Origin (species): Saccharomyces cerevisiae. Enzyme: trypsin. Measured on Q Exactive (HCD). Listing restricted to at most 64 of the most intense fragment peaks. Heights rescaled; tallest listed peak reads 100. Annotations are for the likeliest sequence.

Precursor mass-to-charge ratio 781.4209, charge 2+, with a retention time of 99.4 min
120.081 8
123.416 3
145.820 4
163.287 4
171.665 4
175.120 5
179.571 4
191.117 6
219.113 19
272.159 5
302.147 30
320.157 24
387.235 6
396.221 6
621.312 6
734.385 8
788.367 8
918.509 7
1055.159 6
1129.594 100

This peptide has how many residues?
It contains 14 residues.

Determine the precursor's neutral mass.
The m/z less the proton mass (1.00728), all multiplied by 2, is 1560.827 Da.

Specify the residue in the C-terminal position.
Arginine, written R.

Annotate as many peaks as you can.
y(1) +R = 175.120; y(5) = 621.312; y(6) +L = 734.385; y(8) +AI = 918.509; y(10) +PN = 1129.594; b(2) +FA = 219.113; b(3) +T = 320.157; b(3)-H2O = 302.147; a(2) = 191.117; internal IPNA = 396.221; Imm-F = 120.081

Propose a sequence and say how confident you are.
FATIPNAILLDSMR 0.99

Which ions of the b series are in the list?
b2 and b3.

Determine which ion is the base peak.
The ion y(10) accounts for m/z 1129.594: the last 10 residues (PNAILLDSMR), charge 1+.

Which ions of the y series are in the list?
y1, y5, y6, y8 and y10.

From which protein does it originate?
Inhibitory regulator protein IRA2 (IRA2, P19158), residues 1281 to 1294.